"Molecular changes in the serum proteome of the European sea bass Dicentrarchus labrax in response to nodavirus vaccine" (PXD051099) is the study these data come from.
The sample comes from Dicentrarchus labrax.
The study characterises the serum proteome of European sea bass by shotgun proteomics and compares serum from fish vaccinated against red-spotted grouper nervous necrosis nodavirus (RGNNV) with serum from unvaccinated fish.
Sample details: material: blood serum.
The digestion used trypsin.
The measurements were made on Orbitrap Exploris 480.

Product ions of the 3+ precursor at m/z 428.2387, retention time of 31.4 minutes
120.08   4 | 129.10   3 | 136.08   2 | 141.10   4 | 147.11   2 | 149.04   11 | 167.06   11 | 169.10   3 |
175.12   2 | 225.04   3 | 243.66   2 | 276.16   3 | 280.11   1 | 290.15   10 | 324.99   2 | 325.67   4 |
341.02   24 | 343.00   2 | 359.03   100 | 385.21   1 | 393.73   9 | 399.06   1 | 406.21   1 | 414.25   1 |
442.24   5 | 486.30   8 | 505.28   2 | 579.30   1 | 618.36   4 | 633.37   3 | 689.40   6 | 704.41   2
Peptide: RDGLHAFPITR, 99%
Formula: C57H91N19O15
Error: +0.1 ppm
Bonds covered: 5 of 10
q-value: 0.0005
Measured neutral mass: 1281.694 Da
Termini: one end was not made by the enzyme
Order not fixed by the main ion series: R1-L4, P8-T10
Ions assigned:
120.08   4 immonium F | 129.10   3 ? | 136.08   2 ? | 141.10   4 ? | 147.11   2 ? | 149.04   11 ? | 167.06   11 ? | 169.10   3 ? |
175.12   2 y1 | 225.04   3 ? | 243.66   2 y4++ | 276.16   3 ? | 280.11   1 ? | 290.15   10 b5++ | 324.99   2 ? | 325.67   4 b6++ |
341.02   24 ? | 343.00   2 ? | 359.03   100 ? | 385.21   1 ? | 393.73   9 ? | 399.06   1 ? | 406.21   1 ? | 414.25   1 a4 |
442.24   5 b4 | 486.30   8 y4 | 505.28   2 ? | 579.30   1 b5 | 618.36   4 ? | 633.37   3 y5 | 689.40   6 ? | 704.41   2 y6